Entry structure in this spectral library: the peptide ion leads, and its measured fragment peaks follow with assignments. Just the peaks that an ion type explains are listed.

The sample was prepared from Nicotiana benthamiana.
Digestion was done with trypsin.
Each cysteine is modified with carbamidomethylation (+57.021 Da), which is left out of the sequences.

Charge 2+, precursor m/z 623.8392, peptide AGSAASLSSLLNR
  269.12/20 (b4-H2O)
  340.16/9 (b5-H2O)
  358.17/8 (b5)
  427.19/11 (b6-H2O)
  507.29/2 (y10-H2O++)
  507.79/12 (y10-NH3++)
  515.32/19 (y4)
  540.28/56 (b7-H2O)
  558.29/19 (b7)
  602.36/44 (y5)
  614.84/7 (parent-H2O++)
  615.34/16 (parent-NH3++)
  689.39/50 (y6)
  732.36/12 (b9)
  802.47/59 (y7)
  889.51/100 (y8)
  960.55/23 (y9)
  1031.57/19 (y10)
Conf.: confident, 99%

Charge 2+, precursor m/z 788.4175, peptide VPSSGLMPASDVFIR
  444.23/5 (y8-NH3++)
  518.27/4 (y9++)
  534.34/5 (y4)
  573.27/5 (internal PSSGLM)
  672.34/19 (b7)
  681.35/6 (y13-H2O++)
  736.41/2 (y6)
  807.45/4 (y7)
  886.47/1 (y8-H2O)
  904.48/47 (y8)
  1035.53/17 (y9)
  1148.60/2 (y10)
  1476.74/22 (y14)
  1477.75/32 (y14 M+1)
  1575.82/100 (parent)
Conf.: confident, 99%

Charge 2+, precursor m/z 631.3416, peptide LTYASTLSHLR
  360.19/24 (b3-H2O)
  494.28/24 (y4-H2O)
  495.26/22 (y4-NH3)
  512.29/81 (y4)
  524.29/47 (y9++)
  619.31/25 (b6-H2O)
  622.84/41 (parent-NH3++)
  625.38/69 (y5)
  637.31/30 (b6)
  726.42/100 (y6)
  813.46/86 (y7)
  884.50/89 (y8)
  1029.55/20 (y9-H2O)
  1047.57/48 (y9)
  1131.60/12 (y10-NH3)
Conf.: fairly confident, 90%